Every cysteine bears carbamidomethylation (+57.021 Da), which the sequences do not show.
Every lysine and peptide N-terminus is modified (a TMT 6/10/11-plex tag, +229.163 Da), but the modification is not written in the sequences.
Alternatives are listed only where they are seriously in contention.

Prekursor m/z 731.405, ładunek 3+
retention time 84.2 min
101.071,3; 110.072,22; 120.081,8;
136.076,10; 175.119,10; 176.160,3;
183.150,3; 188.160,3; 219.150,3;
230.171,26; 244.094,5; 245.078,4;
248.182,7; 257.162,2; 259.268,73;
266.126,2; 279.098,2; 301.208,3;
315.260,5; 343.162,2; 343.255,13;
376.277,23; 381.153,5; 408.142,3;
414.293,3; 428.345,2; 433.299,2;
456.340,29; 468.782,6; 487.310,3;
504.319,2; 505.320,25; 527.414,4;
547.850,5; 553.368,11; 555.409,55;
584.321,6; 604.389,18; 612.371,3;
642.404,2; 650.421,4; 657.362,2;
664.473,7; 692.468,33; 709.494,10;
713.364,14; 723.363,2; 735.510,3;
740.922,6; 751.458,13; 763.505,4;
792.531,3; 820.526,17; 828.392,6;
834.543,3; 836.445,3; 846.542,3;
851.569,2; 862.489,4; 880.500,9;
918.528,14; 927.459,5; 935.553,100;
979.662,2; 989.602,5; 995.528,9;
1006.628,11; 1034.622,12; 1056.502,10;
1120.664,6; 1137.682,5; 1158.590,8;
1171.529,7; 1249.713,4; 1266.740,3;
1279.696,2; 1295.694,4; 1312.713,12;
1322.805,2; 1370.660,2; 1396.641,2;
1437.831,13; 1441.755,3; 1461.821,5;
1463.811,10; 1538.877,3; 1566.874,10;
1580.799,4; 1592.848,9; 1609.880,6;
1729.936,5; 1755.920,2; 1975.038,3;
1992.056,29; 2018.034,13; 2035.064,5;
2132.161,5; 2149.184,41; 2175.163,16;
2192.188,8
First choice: IIVHQDVYDEFVEK [0.99]
Formula: C96[13C]8H160N20[15N]2O29
Monoisotopic mass: 2191.1931 Da
Share of listed intensity explained: 54%
Bonds covered: 13 of 13
Neutral mass: 2191.193 Da
Peak identities:
| m/z | ion |
|---|---|
| 376.277 | y(1) |
| 505.320 | y(2) |
| 604.389 | y(3) |
| 751.458 | y(4) |
| 880.500 | y(5) |
| 995.528 | y(6) |
| 1158.590 | y(7) |
| 343.255 | b(1) |
| 456.340 | b(2) |
| 555.409 | b(3) |
| 692.468 | b(4) |
| 820.526 | b(5) |
| 935.553 | b(6) |
| 1034.622 | b(7) |
| 1312.713 | b(9) |
| 1441.755 | b(10) |
| 487.310 | y(2)-H2O |
| 862.489 | y(5)-H2O |
| 918.528 | b(6)-NH3 |
| 1295.694 | b(9)-NH3 |
| 315.260 | a(1) |
| 428.345 | a(2) |
| 527.414 | a(3) |
| 664.473 | a(4) |
| 792.531 | a(5) |
| 1006.628 | a(7) |
| 244.094 | QD internal |
| 245.078 | DE internal |
| 266.126 | HQ internal |
| 279.098 | YD internal |
| 343.162 | QDV internal |
| 381.153 | HQD internal |
| 408.142 | YDE internal |
| 101.071 | immonium Q |
| 110.072 | immonium H |
| 120.081 | immonium F |
| 136.076 | immonium Y |
| 230.171 | cleaved tag |

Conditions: Biological source: Bacillus subtilis PY79. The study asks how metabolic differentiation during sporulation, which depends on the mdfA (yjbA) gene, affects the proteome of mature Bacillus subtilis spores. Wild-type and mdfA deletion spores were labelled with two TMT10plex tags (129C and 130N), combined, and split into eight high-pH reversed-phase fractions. Recorded for this sample: strain: PY79; material: mature spores; extract: high pH reversed-phase peptide fraction; fraction: 3. Digestion enzyme: trypsin. Spectrometer: Orbitrap Fusion.